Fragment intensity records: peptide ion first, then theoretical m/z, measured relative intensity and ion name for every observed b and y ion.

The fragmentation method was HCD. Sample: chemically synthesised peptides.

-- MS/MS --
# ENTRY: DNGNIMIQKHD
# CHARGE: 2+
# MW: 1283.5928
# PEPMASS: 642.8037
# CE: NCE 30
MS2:
230.077; 490 (b2) / 271.104; 619 (y2) / 287.099; 210 (b3) / 399.199; 370 (y3) / 401.142; 519 (b4) / 514.226; 330 (b5) / 527.257; 310 (y4) / 528.269; 410 (y9++)
585.290; 260 (y10++) / 640.341; 430 (y5) / 645.266; 150 (b6) / 771.382; 999 (y6) / 884.466; 350 (y7) / 1055.530; 230 (y9)

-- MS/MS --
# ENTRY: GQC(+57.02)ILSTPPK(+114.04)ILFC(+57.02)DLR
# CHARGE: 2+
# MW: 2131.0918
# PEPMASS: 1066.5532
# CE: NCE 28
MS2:
175.119; 20 (y1) / 186.087; 20 (b2) / 288.203; 90 (y2) / 346.118; 200 (b3) / 403.230; 20 (y3) / 459.202; 130 (b4) / 563.261; 40 (y4) / 572.286; 90 (b5)
638.348; 10 (y9++) / 659.318; 40 (b6) / 686.874; 340 (y10++) / 710.329; 60 (y5) / 737.398; 10 (y11++) / 760.366; 90 (b7) / 823.413; 80 (y6) / 837.456; 20 (y13++)
893.998; 10 (y14++) / 936.497; 50 (y7) / 974.013; 20 (y15++) / 1196.609; 10 (b10) / 1275.688; 60 (y9) / 1309.693; 10 (b11) / 1372.741; 999 (y10) / 1473.788; 120 (y11)
1560.820; 190 (y12) / 1673.904; 90 (y13) / 1786.988; 10 (y14)

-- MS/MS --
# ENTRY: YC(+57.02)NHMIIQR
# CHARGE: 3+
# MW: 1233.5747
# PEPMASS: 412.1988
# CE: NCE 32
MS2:
175.119; 420 (y1) / 288.105; 70 (b4++) / 303.178; 320 (y2) / 324.101; 90 (b2) / 399.226; 500 (y6++) / 416.262; 819 (y3) / 438.144; 40 (b3) / 456.248; 140 (y7++)
529.346; 999 (y4) / 536.263; 380 (y8++) / 575.203; 190 (b4) / 660.386; 809 (y5) / 706.244; 60 (b5) / 797.445; 210 (y6) / 819.328; 20 (b6) / 911.488; 20 (y7)